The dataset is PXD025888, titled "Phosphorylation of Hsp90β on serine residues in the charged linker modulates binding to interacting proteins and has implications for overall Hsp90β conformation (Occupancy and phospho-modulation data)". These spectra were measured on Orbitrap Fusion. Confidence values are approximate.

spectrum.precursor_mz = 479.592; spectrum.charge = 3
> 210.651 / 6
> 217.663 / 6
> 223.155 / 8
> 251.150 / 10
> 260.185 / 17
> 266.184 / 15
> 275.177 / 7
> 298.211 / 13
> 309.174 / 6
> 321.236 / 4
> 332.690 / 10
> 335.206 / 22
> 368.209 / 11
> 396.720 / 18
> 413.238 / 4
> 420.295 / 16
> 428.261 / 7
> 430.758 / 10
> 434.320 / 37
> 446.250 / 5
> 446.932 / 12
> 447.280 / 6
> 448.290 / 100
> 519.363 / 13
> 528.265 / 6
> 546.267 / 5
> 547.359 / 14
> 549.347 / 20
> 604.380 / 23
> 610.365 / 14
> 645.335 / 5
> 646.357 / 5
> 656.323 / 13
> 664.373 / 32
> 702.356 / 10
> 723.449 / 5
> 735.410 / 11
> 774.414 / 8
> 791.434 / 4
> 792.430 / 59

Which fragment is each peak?
321.236 = y2, 434.320 = y3, 217.663 = y3++, 549.347 = y4, 275.177 = y4++, 664.373 = y5, 332.690 = y5++, 735.410 = y6, 368.209 = y6++, 792.430 = y7, 396.720 = y7++, 446.250 = y8++, 266.184 = b2, 546.267 = b4, 645.335 = b5, 702.356 = b6, 646.357 = y5-H2O, 774.414 = y7-H2O, 335.206 = b3-H3PO4, 448.290 = b4-H3PO4, 547.359 = b5-H3PO4, 604.380 = b6-H3PO4, 446.932 = p-H3PO4+++

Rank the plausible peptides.
R[+10.0083]VS[+79.9663]LVGADDLR[+10.0083]K[+8.0142] [99%]

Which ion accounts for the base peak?
Peak at m/z 448.290, assigned b4-H3PO4: the first 4 residues (RVSL), charge 1+ after loss of phosphoric acid.